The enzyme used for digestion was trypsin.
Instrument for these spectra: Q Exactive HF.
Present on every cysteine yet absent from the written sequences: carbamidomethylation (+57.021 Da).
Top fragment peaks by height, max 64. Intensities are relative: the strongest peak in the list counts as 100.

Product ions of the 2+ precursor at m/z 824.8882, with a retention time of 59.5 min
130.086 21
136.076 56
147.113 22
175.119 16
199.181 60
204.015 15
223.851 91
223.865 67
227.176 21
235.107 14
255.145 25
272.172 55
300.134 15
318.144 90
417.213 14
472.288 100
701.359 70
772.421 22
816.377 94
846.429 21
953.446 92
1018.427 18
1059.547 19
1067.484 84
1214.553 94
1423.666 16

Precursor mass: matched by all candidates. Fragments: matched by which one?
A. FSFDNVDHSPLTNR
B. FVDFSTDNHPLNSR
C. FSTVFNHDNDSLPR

Result: C, FSTVFNHDNDSLPR.

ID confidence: 0.99
Annotated peaks:
472.288,y4
1214.553,y10
816.377,y7
953.446,y8
318.144,b3-H2O
1067.484,y9
701.359,y6
272.172,y2
255.145,y2-NH3
175.119,y1
235.107,b2
417.213,b4-H2O